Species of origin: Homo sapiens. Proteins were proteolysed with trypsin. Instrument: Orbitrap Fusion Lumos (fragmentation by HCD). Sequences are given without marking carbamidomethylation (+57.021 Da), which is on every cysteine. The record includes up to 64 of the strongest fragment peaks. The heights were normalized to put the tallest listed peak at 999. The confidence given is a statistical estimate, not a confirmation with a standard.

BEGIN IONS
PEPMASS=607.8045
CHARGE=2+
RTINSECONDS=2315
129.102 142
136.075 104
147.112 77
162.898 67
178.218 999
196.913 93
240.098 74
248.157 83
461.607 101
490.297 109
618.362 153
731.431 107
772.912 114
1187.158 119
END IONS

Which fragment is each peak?
y1 = 147.112; y2 = 248.157; y3 = 490.297; y4 = 618.362; y5 = 731.431; y1-18 = 129.102

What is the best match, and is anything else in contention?
(pyro)-QDEQLQK(gg)TK [firm, 99%]

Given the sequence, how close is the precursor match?
The error is +0.5 ppm relative to the theoretical m/z of 607.8042.